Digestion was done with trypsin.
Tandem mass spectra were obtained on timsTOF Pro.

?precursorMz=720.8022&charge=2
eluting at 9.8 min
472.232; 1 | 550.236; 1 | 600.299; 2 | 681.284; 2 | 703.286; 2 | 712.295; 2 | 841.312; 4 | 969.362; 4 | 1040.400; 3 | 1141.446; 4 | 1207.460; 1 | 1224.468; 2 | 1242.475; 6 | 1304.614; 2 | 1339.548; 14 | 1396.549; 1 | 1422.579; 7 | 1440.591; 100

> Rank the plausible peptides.
TPTTAQC(cam)MNTC(cam)R
Assignment confidence: 0.99
Next best: none close

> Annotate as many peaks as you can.
550.24: y4, 841.31: y6, 969.36: y7, 1040.40: y8, 1141.45: y9, 1339.55: y11, 472.23: b5, 600.30: b6, 1440.59: precursor

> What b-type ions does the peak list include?
b5 and b6.

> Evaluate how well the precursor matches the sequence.
Since the calculated m/z is 720.8051, the error works out to -4.0 ppm.

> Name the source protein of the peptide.
Ecp2 effector protein-like domain-containing protein (PDIGIT_LOCUS2703, A0A9W4XLQ2), residues 55 to 66.

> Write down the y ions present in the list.
y4, y6, y7, y8, y9 and y11.